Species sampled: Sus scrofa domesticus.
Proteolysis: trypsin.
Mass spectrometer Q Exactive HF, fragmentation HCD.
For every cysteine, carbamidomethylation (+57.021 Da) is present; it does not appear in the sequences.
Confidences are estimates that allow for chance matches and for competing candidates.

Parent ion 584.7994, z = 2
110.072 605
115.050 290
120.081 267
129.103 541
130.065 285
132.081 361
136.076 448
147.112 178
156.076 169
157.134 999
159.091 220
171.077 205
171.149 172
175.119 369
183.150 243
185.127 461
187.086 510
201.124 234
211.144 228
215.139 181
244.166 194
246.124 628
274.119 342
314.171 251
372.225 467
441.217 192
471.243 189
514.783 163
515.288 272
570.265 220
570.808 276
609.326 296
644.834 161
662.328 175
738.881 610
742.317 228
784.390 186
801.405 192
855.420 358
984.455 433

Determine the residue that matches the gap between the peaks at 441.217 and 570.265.
The difference is 129.048, which corresponds to glutamate (E), residue mass 129.043.

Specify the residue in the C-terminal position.
The residue is lysine (K).

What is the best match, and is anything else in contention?
ALEATIEYMK [high, 99%]

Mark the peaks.
y1-H2O = 129.103 | imm. Y = 136.076 | y1 = 147.112 | a2 = 157.134 | b2 = 185.127 | b3 = 314.171 | y3 = 441.217 | y4 = 570.265 | y6 = 784.390 | y7 = 855.420 | y8 = 984.455

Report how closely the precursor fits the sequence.
With a calculated m/z of 584.7996, the error comes to -0.3 ppm.

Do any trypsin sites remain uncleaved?
Zero missed sites.

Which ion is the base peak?
The annotation at m/z 157.134 is a2, which stands for the first 2 residues (AL), charge 1+, minus CO.

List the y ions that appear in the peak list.
y1, y3, y4, y6, y7 and y8.